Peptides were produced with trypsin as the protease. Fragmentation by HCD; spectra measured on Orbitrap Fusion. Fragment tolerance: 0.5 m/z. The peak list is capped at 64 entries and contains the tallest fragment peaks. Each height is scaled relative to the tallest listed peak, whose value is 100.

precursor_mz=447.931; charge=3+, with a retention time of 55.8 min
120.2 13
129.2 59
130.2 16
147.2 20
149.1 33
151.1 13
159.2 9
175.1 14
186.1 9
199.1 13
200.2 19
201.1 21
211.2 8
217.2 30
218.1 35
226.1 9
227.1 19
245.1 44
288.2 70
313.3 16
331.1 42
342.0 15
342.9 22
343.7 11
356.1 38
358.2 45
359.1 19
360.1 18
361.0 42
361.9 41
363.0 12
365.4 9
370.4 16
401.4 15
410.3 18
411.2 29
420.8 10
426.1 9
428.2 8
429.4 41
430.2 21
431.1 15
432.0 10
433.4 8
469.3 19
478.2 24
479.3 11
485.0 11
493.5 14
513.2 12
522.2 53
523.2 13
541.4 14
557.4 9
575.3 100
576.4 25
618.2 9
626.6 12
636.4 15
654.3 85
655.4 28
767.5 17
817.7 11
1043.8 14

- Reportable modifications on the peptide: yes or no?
  The answer is no.

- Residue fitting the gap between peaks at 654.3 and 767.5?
  The gap comes to 113.2. The residue that fits is leucine or isoleucine (L/I), residue mass 113.1.

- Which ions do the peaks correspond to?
  147.2 y1+, 218.1 y2+, 331.1 y3+, 478.2 y4+, 575.3 y5+, 288.2 y5++, 522.2 y9++, 654.3 b6+, 767.5 b7+, 201.1 y2-NH3+, 120.2 immonium F, 576.4 y5+ isotope, 655.4 b6+ isotope

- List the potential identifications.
  LGKPEEIPFLAK, 99%

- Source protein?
  Formate dehydrogenase (KEC54_25360, A0AAX3WHX1), residues 90 to 101 (shared; other genes: 2).

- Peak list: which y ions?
  y1, y2, y3, y4, y5 and y9.

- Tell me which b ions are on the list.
  b6 and b7.

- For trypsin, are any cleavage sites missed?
  None.